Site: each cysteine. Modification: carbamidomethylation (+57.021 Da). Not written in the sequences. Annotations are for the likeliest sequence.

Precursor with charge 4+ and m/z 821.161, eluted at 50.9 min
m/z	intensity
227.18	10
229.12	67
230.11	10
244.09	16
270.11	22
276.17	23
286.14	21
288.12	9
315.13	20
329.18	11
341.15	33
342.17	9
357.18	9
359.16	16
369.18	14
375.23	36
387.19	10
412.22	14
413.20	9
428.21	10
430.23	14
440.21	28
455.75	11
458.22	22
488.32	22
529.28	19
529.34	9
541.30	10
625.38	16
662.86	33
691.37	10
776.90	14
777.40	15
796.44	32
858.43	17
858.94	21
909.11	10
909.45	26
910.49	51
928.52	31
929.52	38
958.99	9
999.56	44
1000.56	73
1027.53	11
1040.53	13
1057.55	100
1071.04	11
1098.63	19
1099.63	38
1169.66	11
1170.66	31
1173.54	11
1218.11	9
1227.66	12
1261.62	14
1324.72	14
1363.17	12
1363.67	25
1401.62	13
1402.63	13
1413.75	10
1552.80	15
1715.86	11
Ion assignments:
y2	276.17
y3	375.23
y4	488.32
y5	625.38
y7	796.44
y8	910.49
y8²⁺	455.75
y9	1057.55
y9²⁺	529.28
y11	1227.66
y12	1324.72
y12²⁺	662.86
y13²⁺	691.37
y16	1552.80
y16²⁺	776.90
y17	1715.86
y17²⁺	858.43
y26²⁺	1363.17
y26³⁺	909.11
b2	229.12
b3	286.14
b4	387.19
b5	458.22
y9-NH3	1040.53
b4-H2O	369.18
b5-H2O	440.21
a5	430.23
int. GTA	230.11
int. EGT-H2O	270.11
int. EGT	288.12
int. GTAV	329.18
int. EGTA	359.16
y16²⁺ iso1	777.40
y17²⁺ iso1	858.94
y26³⁺ iso1	909.45
y26²⁺ iso1	1363.67
Match: VEGTAVGFSFFSHSIYGGGGPGIFNGNHIVTR 99%
Formula: C150H217N41O43
Explained intensity: 60%
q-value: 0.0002
From protein: Methyl-coenzyme M reductase I subunit beta (mcrB, O27236)
Species: Methanothermobacter thermautotrophicus
Probably mixed in: LLDQAVAGDNIGALLR (2+), giving b2 227.18, y5 529.34, b5 541.30, y9 928.52, y10 999.56, y11 1098.63, y12 1169.66

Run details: Sample conditions: organism: SEM1b microbial consortium (Ruminiclostridium thermocellum, Coprothermobacter proteolyticus, Methanothermobacter thermautotrophicus and others); material: cells from culture; medium: spruce cellulose medium; time: 23 h. The peptides result from digestion with trypsin. These are HCD spectra acquired on Q Exactive.